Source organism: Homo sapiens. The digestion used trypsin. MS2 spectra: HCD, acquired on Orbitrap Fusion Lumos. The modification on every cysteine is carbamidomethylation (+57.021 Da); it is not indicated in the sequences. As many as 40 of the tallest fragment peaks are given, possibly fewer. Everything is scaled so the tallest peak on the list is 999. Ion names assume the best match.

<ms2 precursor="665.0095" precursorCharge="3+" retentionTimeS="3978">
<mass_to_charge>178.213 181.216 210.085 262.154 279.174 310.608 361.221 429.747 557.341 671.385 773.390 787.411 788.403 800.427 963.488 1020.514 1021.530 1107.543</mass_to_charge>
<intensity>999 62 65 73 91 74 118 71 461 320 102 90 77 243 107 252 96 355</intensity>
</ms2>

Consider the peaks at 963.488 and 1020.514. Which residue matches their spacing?
The two peaks differ by 57.026; this matches glycine (G), residue mass 57.021.

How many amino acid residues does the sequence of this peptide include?
The peptide is 17 residues long.

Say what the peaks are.
262.154 y2 | 361.221 y3 | 557.341 y5 | 279.174 y5++ | 671.385 y6 | 800.427 y7 | 963.488 y8 | 1020.514 y9 | 1107.543 y10 | 773.390 b6

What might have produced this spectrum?
  VSK[+114.0429]SAWLSGYENPVVSR	very high, 99%

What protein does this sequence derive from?
Isoform 2 of Prolyl 4-hydroxylase subunit alpha-1 (P4HA1, P13674-2), residues 380 to 396; number of other genes with the same peptide: 1.

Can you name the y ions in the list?
y2, y3, y5, y6, y7, y8, y9 and y10.

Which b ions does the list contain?
b6.